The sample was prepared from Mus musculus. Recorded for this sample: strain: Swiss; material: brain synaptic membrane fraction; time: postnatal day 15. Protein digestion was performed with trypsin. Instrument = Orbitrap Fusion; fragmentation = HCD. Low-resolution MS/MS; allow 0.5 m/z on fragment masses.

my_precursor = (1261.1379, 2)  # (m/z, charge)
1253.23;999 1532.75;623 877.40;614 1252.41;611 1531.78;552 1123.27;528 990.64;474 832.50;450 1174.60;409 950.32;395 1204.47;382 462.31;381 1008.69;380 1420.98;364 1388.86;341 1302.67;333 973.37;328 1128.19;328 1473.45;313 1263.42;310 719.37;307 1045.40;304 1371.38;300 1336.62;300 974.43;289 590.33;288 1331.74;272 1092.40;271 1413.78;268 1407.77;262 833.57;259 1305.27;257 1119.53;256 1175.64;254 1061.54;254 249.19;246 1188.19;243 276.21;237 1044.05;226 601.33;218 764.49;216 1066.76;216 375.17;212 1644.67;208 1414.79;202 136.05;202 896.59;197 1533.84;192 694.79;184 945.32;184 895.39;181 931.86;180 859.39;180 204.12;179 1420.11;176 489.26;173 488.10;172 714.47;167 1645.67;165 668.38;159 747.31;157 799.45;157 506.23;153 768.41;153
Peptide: YLNDEELITQQLNDLEKSVEK (very high, 99%)
Modifications: none | Molecular formula: C109H177N27O41 | Calculated mass: 2520.2595 Da | Matched intensity: 51% | Bond coverage: 15 of 20 | From protein: SRC kinase signaling inhibitor 1 (Srcin1, Q9QWI6) | Taxon: Mus musculus | Observed mass: 2520.261 Da | Order taken from the database: Y1-L2, N3-D4, T9-Q10, N13-D14
Identified fragments: {"276.21": "y2 +EK", "375.17": "y3 +V", "462.31": "y4 +S", "590.33": "y5 +K", "719.37": "y6 +E", "832.50": "y7 +L", "1061.54": "y9 +ND", "1174.60": "y10 +L", "1302.67": "y11 +Q", "1531.78": "y13 +TQ", "1008.69": "y17++", "1123.27": "y19++ +ND", "506.23": "b4", "764.49": "b6 +EE", "877.40": "b7 +L", "990.64": "b8 +I", "1188.19": "b20++", "1413.78": "y12-NH3", "488.10": "b4-H2O", "489.26": "b4-NH3", "747.31": "b6-NH3", "859.39": "b7-H2O", "973.37": "b8-NH3", "249.19": "a2", "1252.41": "precursor-H2O++", "833.57": "y7 isotope", "1175.64": "y10 isotope", "1414.79": "y12-NH3 isotope", "1532.75": "y13 isotope"}